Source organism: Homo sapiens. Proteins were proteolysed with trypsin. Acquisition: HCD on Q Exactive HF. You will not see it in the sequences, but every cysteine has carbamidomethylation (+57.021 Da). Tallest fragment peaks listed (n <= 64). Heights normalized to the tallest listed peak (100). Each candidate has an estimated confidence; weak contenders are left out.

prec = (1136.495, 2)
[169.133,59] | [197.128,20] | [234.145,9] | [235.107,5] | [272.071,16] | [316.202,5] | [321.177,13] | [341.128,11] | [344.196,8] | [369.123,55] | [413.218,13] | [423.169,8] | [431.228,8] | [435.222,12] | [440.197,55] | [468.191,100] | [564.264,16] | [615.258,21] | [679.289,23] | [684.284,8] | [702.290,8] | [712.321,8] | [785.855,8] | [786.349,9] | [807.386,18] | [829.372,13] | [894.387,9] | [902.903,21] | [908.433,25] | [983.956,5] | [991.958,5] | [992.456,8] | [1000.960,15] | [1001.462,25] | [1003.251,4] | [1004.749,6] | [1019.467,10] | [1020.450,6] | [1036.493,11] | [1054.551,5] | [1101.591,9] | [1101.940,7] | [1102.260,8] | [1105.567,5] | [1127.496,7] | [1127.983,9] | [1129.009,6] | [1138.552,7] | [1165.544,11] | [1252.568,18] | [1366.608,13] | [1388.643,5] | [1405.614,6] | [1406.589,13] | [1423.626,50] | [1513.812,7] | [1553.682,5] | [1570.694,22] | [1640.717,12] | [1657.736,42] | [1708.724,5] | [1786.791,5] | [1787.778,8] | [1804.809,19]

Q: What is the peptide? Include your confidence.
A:
1. CQ(-nh3)PVFSFGNSEQTKDENSSK	0.90

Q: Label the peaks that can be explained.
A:
  169.13 internal-PV-CO
  197.13 internal-PV
  234.15 y2
  235.11 internal-FS
  272.07 b2
  321.18 y3
  341.13 a3
  344.20 internal-PVF
  369.12 b3
  431.23 internal-PVFS
  435.22 y4
  440.20 a4
  468.19 b4
  564.26 y5
  615.26 b5
  679.29 y6
  684.28 b6-H2O
  702.29 b6
  712.32 y13^2+
  785.86 y14^2+
  807.39 y7
  829.37 y15^2+
  894.39 y16-NH3^2+
  902.90 y16^2+
  908.43 y8
  991.96 y18-H2O^2+
  992.46 y18-NH3^2+
  1000.96 y18^2+
  1001.46 y18^2+ isotope
  1019.47 y9-NH3
  1036.49 y9
  1127.50 precursor-H2O^2+
  1127.98 precursor-NH3^2+
  1165.54 y10
  1252.57 y11
  1366.61 y12
  1405.61 y13-H2O
  1406.59 y13-NH3
  1423.63 y13
  1553.68 y14-NH3
  1570.69 y14
  1640.72 y15-NH3
  1657.74 y15
  1708.72 b15
  1786.79 y16-H2O
  1787.78 y16-NH3
  1804.81 y16